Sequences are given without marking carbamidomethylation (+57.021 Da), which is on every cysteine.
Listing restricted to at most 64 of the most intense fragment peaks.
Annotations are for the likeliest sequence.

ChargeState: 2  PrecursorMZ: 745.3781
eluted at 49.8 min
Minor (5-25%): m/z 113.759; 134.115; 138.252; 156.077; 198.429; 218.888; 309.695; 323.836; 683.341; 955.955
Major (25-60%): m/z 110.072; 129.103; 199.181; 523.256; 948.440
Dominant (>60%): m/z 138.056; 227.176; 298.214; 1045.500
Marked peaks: 129.103 is y1-H2O | 199.181 is a2 | 227.176 is b2 | 298.214 is b3 | 523.256 is y9(2+) | 948.440 is y8 | 1045.500 is y9
Peptide: LLAM[Oxidation]PPNETCTVK [90%]
Elemental formula: C63H108N16O21S2
Theoretical neutral mass: 1488.7316 Da
Cleavages seen: 4 of 12
Protein: HBS1-like protein (HBS1L, Q9Y450)
Location: 520-532

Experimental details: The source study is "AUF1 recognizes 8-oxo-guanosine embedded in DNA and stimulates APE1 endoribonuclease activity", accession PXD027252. The sample material stems from Homo sapiens. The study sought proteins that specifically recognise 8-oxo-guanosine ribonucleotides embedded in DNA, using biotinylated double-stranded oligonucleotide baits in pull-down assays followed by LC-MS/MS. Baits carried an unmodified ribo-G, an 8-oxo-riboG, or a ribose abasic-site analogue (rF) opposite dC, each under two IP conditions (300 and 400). Proteolysis: trypsin. The fragmentation method was HCD, and the measurements were made on Q Exactive.